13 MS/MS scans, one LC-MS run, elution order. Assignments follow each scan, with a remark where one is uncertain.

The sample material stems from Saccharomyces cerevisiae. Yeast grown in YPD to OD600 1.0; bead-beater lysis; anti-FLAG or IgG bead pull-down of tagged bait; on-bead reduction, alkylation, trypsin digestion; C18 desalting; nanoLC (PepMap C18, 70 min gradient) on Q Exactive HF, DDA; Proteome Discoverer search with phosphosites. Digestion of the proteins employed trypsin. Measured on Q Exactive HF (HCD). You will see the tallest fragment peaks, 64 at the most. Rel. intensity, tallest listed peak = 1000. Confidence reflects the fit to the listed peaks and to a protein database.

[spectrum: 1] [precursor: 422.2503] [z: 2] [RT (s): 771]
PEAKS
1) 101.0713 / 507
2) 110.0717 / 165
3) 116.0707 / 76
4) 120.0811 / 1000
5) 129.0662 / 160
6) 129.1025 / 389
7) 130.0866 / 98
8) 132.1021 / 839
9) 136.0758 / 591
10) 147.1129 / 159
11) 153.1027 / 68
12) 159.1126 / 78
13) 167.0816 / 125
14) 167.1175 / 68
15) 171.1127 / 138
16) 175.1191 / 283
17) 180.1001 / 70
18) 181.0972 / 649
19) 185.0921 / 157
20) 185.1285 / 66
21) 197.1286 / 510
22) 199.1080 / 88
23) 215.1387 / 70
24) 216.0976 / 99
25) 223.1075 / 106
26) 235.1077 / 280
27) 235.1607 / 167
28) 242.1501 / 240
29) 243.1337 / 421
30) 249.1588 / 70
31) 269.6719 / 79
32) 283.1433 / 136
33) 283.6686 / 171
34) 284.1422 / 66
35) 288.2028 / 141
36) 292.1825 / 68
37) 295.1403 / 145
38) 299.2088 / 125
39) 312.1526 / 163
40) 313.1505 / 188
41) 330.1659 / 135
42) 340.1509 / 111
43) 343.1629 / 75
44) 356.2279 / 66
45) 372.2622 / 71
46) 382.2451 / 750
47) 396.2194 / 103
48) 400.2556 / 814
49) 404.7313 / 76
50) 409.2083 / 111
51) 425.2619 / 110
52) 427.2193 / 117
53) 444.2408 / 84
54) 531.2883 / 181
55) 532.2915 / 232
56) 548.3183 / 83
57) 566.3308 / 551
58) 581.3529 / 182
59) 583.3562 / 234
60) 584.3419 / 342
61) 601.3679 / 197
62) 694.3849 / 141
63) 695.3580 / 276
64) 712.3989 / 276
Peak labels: 132.1021 y1 | 444.2408 y4 | 299.2088 b3 | 400.2556 b4 | 249.1588 b5 2+ | 584.3419 b6 | 712.3989 b7 | 242.1501 y2-H2O | 243.1337 y2-NH3 | 330.1659 y3-NH3 | 427.2193 y4-NH3 | 382.2451 b4-H2O | 566.3308 b6-H2O | 283.6686 b6-H2O 2+ | 694.3849 b7-H2O | 372.2622 a4 | 295.1403 int PSQ-H2O | 313.1505 int PSQ | 101.0713 imm Q
Proposed sequence: KGLTPSQI
P(correct): 0.98

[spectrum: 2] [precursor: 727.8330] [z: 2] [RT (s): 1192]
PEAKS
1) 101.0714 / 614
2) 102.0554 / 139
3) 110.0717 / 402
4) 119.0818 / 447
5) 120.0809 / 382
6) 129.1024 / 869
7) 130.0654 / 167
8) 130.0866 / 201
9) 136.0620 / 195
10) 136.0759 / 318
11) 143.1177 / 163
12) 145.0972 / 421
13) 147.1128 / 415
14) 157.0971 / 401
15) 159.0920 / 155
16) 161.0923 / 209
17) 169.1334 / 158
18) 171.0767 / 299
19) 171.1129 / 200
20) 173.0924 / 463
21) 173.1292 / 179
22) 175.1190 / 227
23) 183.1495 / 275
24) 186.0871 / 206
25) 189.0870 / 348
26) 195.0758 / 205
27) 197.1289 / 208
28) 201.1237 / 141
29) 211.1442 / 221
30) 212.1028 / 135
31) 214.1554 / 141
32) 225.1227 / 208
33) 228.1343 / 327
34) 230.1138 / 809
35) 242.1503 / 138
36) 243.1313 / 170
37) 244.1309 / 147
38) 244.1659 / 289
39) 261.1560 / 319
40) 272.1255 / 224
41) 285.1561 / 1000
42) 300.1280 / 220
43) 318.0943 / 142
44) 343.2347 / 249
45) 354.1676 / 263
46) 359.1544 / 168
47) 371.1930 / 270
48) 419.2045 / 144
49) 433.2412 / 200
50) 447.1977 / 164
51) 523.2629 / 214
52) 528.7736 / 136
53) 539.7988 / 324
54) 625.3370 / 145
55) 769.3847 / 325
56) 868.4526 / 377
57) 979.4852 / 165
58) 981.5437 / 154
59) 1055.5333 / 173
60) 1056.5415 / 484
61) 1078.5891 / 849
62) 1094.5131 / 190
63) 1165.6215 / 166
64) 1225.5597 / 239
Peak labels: 147.1128 y1 | 433.2412 y4 | 979.4852 y9 | 1094.5131 y10 | 1225.5597 y11 | 230.1138 b2 | 129.1024 y1-H2O | 130.0866 y1-NH3 | 212.1028 b2-H2O | 101.0714 imm Q | 120.0809 imm F
Proposed sequence: TQMDGFDNLGQTK
P(correct): 0.90

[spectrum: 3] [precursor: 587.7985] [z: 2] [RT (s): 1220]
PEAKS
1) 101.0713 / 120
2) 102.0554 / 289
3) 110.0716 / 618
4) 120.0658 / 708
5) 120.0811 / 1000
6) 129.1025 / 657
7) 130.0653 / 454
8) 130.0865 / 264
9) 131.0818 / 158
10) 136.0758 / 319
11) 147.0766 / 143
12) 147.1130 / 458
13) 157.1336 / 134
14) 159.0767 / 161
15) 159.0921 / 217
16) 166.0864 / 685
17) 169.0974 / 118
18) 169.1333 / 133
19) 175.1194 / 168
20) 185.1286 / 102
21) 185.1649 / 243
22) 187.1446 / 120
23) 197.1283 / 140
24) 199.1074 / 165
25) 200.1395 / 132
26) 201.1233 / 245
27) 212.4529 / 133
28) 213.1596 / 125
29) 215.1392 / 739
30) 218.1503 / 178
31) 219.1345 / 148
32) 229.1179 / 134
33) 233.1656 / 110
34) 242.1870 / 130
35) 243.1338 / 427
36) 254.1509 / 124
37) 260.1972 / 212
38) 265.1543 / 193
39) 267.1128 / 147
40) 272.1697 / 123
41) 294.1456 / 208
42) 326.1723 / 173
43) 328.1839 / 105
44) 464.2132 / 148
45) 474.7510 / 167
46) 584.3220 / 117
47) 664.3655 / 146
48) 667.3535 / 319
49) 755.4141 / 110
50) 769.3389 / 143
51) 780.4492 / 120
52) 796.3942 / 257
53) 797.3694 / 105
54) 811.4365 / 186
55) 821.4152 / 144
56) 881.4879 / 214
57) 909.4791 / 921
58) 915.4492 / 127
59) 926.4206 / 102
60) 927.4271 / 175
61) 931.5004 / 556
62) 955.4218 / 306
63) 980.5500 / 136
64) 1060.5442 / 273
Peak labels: 147.1130 y1 | 218.1503 y2 | 664.3655 y6 | 811.4365 y7 | 474.7510 y8 2+ | 129.1025 y1-H2O | 130.0865 y1-NH3 | 200.1395 y2-H2O | 201.1233 y2-NH3 | 199.1074 a2 | 102.0554 imm E | 110.0716 imm H | 120.0811 imm F
Proposed sequence: PEHFFGELAK
P(correct): 0.85

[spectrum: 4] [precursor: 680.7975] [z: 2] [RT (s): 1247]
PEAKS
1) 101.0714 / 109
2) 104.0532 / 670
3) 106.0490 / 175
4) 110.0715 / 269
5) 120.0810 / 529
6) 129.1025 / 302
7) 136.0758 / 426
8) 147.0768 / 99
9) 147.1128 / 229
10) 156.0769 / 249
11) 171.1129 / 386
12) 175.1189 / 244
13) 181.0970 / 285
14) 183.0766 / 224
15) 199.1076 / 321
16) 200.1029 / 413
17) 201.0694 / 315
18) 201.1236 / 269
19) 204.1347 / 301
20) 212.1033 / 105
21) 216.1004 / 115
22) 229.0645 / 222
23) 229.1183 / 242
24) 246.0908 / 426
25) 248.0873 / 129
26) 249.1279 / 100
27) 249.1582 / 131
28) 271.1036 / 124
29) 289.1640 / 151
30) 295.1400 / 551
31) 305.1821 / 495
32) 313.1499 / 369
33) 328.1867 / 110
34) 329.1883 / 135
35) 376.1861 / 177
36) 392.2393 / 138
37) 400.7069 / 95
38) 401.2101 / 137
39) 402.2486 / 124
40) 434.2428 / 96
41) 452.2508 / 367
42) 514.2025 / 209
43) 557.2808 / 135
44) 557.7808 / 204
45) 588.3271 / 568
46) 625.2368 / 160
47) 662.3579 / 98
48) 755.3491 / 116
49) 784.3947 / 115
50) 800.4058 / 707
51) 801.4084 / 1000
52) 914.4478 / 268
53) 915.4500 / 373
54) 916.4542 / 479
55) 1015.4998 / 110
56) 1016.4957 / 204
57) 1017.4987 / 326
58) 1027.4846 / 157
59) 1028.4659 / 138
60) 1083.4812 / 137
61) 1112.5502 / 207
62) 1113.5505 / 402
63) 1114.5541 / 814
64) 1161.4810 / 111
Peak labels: 156.0769 y1 | 271.1036 y2 | 514.2025 y4 | 755.3491 y6 | 1161.4810 y9 | 200.1029 b2 | 625.2368 y5-NH3 | 183.0766 b2-NH3 | 101.0714 imm Q | 110.0715 imm H | 136.0758 imm Y
Proposed sequence: AQYNEIQGWDH
P(correct): 0.75

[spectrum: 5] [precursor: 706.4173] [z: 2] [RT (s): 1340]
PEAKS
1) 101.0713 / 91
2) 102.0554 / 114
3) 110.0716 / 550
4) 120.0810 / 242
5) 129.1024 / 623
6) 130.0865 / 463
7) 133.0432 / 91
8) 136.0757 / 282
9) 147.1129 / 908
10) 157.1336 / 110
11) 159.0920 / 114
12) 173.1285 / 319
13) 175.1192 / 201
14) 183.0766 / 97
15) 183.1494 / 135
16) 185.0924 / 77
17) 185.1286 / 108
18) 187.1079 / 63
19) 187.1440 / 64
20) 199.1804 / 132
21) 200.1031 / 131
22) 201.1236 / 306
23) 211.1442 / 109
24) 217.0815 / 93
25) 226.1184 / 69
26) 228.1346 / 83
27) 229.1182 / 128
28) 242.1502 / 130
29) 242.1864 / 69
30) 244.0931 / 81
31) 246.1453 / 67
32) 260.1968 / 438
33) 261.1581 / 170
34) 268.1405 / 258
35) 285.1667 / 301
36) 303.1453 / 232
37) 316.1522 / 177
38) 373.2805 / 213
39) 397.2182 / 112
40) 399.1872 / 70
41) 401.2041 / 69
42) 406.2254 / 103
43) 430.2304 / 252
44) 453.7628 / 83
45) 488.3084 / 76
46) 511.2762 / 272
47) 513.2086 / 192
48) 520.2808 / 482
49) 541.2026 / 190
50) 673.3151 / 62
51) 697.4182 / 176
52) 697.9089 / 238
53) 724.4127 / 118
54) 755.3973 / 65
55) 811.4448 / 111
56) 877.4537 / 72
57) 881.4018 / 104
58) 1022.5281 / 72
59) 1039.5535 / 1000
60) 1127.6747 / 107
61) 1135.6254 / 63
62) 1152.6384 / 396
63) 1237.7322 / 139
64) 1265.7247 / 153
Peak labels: 147.1129 y1 | 260.1968 y2 | 373.2805 y3 | 488.3084 y4 | 1127.6747 y11 | 285.1667 b2 | 724.4127 b7 | 811.4448 b8 | 406.2254 b8 2+ | 1039.5535 b10 | 520.2808 b10 2+ | 1152.6384 b11 | 1265.7247 b12 | 129.1024 y1-H2O | 130.0865 y1-NH3 | 242.1864 y2-H2O | 268.1405 b2-NH3 | 397.2182 b8-H2O 2+ | 453.7628 b9-H2O 2+ | 1022.5281 b10-NH3 | 511.2762 b10-H2O 2+ | 101.0713 a1 | 1237.7322 a12 | 697.4182 precursor-H2O 2+ | 697.9089 precursor-NH3 2+ | 173.1285 int SL-CO | 183.1494 int PI-CO | 201.1236 int SL | 211.1442 int PI | 229.1182 int LD | 316.1522 int SLD
Proposed sequence: QRPITGASLDLIK
P(correct): 0.99

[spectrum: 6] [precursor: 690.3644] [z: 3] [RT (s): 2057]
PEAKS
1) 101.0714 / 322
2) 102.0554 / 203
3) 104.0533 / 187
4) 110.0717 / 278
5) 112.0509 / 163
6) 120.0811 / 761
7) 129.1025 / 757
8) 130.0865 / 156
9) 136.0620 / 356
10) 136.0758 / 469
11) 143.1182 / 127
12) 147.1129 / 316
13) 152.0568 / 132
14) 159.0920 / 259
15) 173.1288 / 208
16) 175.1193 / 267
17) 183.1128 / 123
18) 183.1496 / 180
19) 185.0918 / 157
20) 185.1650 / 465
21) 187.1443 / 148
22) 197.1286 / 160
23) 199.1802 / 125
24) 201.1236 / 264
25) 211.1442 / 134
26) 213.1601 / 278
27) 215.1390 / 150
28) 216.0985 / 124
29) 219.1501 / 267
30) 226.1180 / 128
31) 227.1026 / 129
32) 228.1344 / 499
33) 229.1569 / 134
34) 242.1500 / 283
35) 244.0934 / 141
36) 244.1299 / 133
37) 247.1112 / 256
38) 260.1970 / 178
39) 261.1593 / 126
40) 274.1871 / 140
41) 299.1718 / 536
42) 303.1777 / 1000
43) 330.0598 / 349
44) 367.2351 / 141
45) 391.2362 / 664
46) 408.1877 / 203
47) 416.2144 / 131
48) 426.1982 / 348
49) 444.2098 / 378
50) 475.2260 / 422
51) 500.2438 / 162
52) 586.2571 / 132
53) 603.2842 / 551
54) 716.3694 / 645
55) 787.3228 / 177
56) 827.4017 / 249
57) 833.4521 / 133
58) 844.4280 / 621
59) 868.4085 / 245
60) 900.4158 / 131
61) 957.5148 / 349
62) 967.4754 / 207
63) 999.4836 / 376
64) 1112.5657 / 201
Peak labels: 175.1193 y1 | 303.1777 y2 | 475.2260 y4 | 603.2842 y5 | 716.3694 y6 | 844.4280 y7 | 957.5148 y8 | 213.1601 b2 | 999.4836 b9 | 500.2438 b9 2+ | 1112.5657 b10 | 586.2571 y5-NH3 | 827.4017 y7-NH3 | 185.1650 a2 | 299.1718 int LQG | 101.0714 imm Q | 102.0554 imm E | 104.0533 imm M
Proposed sequence: IVKDPEMGEIIQLQGDQR
P(correct): 0.99

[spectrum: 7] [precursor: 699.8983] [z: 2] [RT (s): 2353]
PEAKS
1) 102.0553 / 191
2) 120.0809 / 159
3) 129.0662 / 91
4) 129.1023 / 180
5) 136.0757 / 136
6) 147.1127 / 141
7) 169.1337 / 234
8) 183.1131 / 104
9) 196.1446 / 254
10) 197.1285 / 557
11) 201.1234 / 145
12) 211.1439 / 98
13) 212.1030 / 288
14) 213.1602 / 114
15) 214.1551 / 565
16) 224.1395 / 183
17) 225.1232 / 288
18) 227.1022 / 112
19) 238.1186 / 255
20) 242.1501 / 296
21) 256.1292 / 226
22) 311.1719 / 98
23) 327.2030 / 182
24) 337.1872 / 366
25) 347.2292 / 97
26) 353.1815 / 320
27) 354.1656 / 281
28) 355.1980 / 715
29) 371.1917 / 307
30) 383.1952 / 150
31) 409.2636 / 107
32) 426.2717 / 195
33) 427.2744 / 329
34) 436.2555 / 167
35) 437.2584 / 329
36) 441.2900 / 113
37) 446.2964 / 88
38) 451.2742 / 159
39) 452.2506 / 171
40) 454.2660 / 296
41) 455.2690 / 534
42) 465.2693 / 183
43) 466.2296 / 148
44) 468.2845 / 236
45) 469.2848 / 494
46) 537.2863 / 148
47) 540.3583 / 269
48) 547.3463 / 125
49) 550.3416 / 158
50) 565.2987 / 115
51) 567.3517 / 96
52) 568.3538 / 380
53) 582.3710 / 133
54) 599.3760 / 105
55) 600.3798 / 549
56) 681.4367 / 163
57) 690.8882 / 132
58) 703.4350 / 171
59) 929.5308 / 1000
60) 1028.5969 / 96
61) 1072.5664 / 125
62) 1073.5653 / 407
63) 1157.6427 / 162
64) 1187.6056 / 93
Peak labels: 147.1127 y1 | 347.2292 y3 | 446.2964 y4 | 547.3463 y5 | 703.4350 y7 | 929.5308 y9 | 465.2693 y9 2+ | 1028.5969 y10 | 1157.6427 y11 | 242.1501 b2 | 371.1917 b3 | 129.1023 y1-H2O | 224.1395 b2-H2O | 225.1232 b2-NH3 | 353.1815 b3-H2O | 354.1656 b3-NH3 | 452.2506 b4-H2O | 214.1551 a2 | 690.8882 precursor-H2O 2+ | 383.1952 int VPEG | 102.0553 imm E
Proposed sequence: QIEVPEGVTVSIK
P(correct): 0.99

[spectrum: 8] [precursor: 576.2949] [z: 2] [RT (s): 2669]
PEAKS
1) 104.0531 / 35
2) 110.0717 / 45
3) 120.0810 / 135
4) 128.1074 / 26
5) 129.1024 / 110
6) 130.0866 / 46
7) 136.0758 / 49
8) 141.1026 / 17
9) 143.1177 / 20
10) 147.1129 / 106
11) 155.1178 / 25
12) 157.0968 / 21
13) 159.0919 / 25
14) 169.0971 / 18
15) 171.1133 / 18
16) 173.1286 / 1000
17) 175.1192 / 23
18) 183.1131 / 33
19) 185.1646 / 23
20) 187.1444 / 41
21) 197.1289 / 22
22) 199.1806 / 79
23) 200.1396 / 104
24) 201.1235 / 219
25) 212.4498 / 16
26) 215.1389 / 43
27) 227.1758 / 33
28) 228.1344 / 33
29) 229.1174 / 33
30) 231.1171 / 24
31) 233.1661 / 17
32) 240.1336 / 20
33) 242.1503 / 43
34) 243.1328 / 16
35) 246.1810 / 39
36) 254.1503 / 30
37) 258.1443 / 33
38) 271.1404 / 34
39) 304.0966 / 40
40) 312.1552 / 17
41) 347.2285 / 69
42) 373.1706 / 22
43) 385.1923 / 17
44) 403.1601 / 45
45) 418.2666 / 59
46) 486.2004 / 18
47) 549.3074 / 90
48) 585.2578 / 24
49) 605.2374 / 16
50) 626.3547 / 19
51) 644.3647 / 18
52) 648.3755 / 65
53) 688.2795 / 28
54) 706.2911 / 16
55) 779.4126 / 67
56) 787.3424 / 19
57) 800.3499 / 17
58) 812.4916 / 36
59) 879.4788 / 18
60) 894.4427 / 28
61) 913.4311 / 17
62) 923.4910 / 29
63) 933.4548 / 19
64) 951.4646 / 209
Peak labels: 147.1129 y1 | 246.1810 y2 | 347.2285 y3 | 418.2666 y4 | 549.3074 y5 | 648.3755 y6 | 779.4126 y7 | 894.4427 y8 | 951.4646 y9 | 201.1235 b2 | 258.1443 b3 | 373.1706 b4 | 129.1024 y1-H2O | 130.0866 y1-NH3 | 933.4548 y9-H2O | 183.1131 b2-H2O | 240.1336 b3-H2O | 486.2004 b5-H2O | 787.3424 b8-H2O | 173.1286 a2 | 143.1177 int LG-CO | 171.1133 int LG | 231.1171 int MV | 304.0966 int GDM | 104.0531 imm M
Proposed sequence: SLGDMVMATVK
P(correct): 0.99

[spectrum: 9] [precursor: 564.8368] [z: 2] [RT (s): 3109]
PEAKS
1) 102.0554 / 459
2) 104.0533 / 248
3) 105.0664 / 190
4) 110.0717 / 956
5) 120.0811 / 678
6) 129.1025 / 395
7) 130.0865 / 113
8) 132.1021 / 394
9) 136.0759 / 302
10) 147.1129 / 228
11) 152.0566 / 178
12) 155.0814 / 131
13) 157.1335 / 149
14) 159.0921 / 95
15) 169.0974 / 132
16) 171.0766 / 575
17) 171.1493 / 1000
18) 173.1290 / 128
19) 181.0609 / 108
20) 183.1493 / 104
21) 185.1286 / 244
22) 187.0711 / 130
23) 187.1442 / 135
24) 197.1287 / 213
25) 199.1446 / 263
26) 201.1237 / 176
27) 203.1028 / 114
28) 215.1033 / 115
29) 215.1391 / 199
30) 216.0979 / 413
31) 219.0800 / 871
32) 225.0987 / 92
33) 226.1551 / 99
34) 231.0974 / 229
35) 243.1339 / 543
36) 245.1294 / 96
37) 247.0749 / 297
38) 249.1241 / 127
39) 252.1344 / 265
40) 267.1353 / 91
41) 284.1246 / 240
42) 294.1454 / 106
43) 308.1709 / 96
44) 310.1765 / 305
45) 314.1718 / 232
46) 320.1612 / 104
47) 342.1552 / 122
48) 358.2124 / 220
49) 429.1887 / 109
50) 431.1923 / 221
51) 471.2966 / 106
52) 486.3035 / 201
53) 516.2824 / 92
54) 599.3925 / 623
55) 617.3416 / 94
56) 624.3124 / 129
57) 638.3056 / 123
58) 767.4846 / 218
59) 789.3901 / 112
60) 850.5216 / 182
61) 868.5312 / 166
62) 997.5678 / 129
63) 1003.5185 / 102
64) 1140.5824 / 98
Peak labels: 132.1021 y1 | 226.1551 b2 | 486.3035 b4 | 599.3925 b5 | 767.4846 b7 | 868.5312 b8 | 997.5678 b9 | 243.1339 y2-H2O | 850.5216 b8-H2O | 358.2124 int PFL | 471.2966 int PFLL | 102.0554 imm E | 120.0811 imm F
Proposed sequence: KPFLLPATEL
P(correct): 0.99

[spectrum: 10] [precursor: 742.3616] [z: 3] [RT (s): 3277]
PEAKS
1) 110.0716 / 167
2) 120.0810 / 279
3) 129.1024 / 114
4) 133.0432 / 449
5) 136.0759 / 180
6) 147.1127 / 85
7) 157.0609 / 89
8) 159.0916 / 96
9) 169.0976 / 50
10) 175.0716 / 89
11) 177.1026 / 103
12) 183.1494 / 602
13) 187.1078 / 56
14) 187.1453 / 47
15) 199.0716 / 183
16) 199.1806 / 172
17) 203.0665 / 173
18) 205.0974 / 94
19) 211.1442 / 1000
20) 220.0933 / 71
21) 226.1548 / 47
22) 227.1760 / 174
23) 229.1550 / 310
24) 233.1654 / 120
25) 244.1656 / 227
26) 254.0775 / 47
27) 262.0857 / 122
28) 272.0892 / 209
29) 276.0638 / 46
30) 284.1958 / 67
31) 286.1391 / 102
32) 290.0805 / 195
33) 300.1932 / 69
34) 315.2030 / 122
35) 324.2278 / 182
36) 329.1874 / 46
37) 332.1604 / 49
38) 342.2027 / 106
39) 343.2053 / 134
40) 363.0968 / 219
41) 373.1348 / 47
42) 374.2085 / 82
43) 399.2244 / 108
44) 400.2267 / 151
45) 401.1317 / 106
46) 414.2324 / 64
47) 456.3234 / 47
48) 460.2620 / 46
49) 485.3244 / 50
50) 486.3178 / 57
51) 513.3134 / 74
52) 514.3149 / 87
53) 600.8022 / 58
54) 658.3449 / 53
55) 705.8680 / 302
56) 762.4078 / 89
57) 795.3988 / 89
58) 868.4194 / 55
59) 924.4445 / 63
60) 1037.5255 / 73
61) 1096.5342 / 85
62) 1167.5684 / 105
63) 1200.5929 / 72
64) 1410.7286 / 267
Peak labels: 147.1127 y1 | 244.1656 y2 | 315.2030 y3 | 658.3449 y6 | 795.3988 y7 | 924.4445 y8 | 1037.5255 y9 | 1200.5929 y10 | 600.8022 y10 2+ | 1410.7286 y12 | 705.8680 y12 2+ | 762.4078 y13 2+ | 203.0665 b2 | 363.0968 b3 | 129.1024 y1-H2O | 226.1548 y2-H2O | 175.0716 a2 | 324.2278 int PII | 374.2085 int PLY | 110.0716 imm H | 133.0432 imm C(cam) | 136.0759 imm Y
Proposed sequence: SDC[+57.0215]EPIIPLYLEHDIDAPK
P(correct): 0.99

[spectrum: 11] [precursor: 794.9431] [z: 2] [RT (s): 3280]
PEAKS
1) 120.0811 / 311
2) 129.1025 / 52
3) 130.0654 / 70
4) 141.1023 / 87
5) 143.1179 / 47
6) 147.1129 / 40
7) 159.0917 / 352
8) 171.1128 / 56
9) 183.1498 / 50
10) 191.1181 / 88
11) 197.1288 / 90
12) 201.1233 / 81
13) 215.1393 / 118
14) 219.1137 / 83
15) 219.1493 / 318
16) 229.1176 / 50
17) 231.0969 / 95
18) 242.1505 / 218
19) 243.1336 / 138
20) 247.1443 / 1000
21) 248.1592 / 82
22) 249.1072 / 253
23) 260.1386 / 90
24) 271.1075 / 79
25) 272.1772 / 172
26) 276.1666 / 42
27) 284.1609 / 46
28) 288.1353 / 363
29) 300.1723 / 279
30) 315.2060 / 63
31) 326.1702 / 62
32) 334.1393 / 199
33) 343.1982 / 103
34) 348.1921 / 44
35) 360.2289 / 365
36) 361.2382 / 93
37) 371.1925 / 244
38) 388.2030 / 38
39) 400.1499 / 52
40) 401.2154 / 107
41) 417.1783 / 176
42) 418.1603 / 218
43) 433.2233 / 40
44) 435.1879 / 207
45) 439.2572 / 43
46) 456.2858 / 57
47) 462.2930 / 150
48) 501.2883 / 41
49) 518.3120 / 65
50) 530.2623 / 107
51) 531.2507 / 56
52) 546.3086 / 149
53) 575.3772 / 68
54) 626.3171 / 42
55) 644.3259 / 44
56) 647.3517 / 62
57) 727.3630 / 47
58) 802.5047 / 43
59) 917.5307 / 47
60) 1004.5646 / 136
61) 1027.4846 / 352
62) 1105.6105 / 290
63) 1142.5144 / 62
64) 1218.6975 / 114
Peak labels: 147.1129 y1 | 248.1592 y2 | 462.2930 y4 | 575.3772 y5 | 802.5047 y7 | 917.5307 y8 | 1004.5646 y9 | 1105.6105 y10 | 1218.6975 y11 | 242.1505 b3 | 371.1925 b4 | 129.1025 y1-H2O | 343.1982 a4
Proposed sequence: AGLEITSDNLLTITK
P(correct): 0.99

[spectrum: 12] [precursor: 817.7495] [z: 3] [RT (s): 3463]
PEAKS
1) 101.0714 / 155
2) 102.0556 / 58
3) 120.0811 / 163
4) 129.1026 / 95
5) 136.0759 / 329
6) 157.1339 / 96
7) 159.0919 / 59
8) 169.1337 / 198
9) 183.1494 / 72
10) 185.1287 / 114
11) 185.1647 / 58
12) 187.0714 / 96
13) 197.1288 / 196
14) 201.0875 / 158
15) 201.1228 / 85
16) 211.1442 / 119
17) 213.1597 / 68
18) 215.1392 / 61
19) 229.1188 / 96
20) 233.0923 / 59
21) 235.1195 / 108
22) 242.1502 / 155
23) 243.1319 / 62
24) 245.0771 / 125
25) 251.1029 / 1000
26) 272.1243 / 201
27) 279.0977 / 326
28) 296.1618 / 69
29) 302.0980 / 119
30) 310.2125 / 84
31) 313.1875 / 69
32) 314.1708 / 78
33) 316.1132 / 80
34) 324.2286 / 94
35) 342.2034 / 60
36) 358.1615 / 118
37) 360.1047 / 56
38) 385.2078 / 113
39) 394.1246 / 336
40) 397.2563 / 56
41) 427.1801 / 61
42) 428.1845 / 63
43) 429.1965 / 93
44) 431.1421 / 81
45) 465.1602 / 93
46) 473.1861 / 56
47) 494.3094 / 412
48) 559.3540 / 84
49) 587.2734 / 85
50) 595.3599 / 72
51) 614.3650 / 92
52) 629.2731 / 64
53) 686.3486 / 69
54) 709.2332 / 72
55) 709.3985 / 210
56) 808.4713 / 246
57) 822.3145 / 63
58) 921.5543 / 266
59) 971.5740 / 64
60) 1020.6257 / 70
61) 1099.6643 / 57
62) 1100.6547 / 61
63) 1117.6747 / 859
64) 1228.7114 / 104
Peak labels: 397.2563 y3 | 494.3094 y4 | 595.3599 y5 | 709.3985 y6 | 808.4713 y7 | 921.5543 y8 | 1020.6257 y9 | 1117.6747 y10 | 279.0977 b2 | 394.1246 b3 | 465.1602 b4 | 709.2332 b6 | 822.3145 b7 | 129.1026 y1-H2O | 1099.6643 y10-H2O | 1100.6547 y10-NH3 | 1228.7114 y11-NH3 | 614.3650 y11-H2O 2+ | 251.1029 a2 | 157.1339 int LA-CO | 169.1337 int PV-CO | 185.1287 int LA | 185.1647 int VI-CO | 187.0714 int DA | 197.1288 int PV | 201.0875 int AE | 213.1597 int VI | 235.1195 int PH | 242.1502 int LQ | 245.0771 int DE | 272.1243 int AEA | 296.1618 int ELA-H2O | 302.0980 int DAD | 310.2125 int PVI | 313.1875 int ALQ | 314.1708 int ELA | 316.1132 int ADE | 358.1615 int DEL | 385.2078 int LAEA | 429.1965 int ADEL | 431.1421 int DADE | 101.0714 imm Q | 102.0556 imm E | 136.0759 imm Y
Proposed sequence: DYDADELAEALQPVIVNTPHLK
P(correct): 0.99

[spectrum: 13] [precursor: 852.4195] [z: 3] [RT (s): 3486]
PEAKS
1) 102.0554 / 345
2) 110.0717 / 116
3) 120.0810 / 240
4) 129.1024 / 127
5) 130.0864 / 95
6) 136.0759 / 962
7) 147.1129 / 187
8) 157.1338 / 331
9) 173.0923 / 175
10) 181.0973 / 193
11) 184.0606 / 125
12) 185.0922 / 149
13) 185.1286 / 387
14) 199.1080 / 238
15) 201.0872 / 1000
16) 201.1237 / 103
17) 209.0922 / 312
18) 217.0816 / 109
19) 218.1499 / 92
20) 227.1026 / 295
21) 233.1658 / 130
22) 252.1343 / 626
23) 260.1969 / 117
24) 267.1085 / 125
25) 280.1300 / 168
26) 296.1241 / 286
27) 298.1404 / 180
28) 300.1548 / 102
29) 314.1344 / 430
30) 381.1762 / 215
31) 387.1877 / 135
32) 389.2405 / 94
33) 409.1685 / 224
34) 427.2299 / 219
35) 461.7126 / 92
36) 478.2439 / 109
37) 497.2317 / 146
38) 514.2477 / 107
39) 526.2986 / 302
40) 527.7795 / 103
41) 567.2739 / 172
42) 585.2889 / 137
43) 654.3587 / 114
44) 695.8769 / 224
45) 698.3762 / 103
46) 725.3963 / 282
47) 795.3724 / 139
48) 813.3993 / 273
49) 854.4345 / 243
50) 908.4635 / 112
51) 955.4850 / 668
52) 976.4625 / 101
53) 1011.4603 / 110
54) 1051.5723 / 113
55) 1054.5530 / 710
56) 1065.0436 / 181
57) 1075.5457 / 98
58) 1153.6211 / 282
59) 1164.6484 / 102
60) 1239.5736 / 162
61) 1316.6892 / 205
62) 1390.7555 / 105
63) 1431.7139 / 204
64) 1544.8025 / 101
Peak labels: 147.1129 y1 | 260.1969 y2 | 389.2405 y3 | 526.2986 y4 | 654.3587 y5 | 725.3963 y6 | 854.4345 y7 | 955.4850 y8 | 478.2439 y8 2+ | 1054.5530 y9 | 527.7795 y9 2+ | 1153.6211 y10 | 1316.6892 y11 | 1431.7139 y12 | 1544.8025 y13 | 1065.0436 y19 2+ | 227.1026 b2 | 298.1404 b3 | 1011.4603 b10 | 1239.5736 b12 | 129.1024 y1-H2O | 130.0864 y1-NH3 | 209.0922 b2-H2O | 280.1300 b3-H2O | 409.1685 b4-H2O | 102.0554 a1 | 199.1080 a2 | 157.1338 int AL-CO | 173.0923 int AE-CO | 185.0922 int PS | 185.1286 int AL | 201.0872 int AE | 201.1237 int LS | 217.0816 int SE | 267.1085 int HE | 296.1241 int EPS-H2O | 300.1548 int ALD | 314.1344 int EPS | 387.1877 int SALD | 514.2477 int PSELS | 585.2889 int PSELSA | 110.0717 imm H | 136.0759 imm Y
Proposed sequence: EPAEPSELSALDYVVTEAQHELK
P(correct): 0.99